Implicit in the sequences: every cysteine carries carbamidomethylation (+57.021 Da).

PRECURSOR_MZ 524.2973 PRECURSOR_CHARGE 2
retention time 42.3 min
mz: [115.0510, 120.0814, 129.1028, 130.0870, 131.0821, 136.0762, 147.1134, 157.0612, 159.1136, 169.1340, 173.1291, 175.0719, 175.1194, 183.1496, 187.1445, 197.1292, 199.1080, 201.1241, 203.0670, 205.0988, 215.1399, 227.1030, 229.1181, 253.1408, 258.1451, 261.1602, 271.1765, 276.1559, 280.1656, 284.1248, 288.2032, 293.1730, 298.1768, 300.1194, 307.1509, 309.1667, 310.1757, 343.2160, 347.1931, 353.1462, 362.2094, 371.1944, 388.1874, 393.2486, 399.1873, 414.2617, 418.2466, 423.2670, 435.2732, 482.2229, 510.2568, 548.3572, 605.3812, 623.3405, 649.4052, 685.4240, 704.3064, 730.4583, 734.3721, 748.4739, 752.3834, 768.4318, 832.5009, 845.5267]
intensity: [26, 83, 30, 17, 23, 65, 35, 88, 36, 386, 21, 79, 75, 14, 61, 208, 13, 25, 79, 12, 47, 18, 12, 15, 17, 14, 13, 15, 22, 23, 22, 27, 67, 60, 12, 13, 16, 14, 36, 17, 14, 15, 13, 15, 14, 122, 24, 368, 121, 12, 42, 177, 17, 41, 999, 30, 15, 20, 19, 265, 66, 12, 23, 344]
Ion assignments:
m/z 175.12: y1
m/z 288.20: y2
m/z 435.27: y3
m/z 548.36: y4
m/z 649.41: y5
m/z 748.47: y6
m/z 845.53: y7
m/z 423.27: y7^2
m/z 203.07: b2
m/z 300.12: b3
m/z 399.19: b4
m/z 271.18: y2-17
m/z 418.25: y3-17
m/z 730.46: y6-18
m/z 414.26: y7-18^2
m/z 482.22: b5-18
m/z 175.07: a2
m/z 371.19: a4
m/z 169.13: int. PV-28
m/z 173.13: int. VT-28
m/z 187.14: int. TI-28
m/z 197.13: int. PV
m/z 201.12: int. VT
m/z 215.14: int. TI
m/z 261.16: int. IF
m/z 280.17: int. PVT-18
m/z 298.18: int. PVT
m/z 362.21: int. TIF
m/z 120.08: imm F
Peptide matches:
* SDPVTIFLR - 0.99
Molecular formula: C48H78N12O14; Monoisotopic mass: 1046.5760 Da; Mass error: +3.8 ppm; Bond coverage: 7 of 8; Observed mass: 1046.580 Da; Order taken from the database: S1-D2

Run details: Sample organism: Homo sapiens. These are HCD spectra.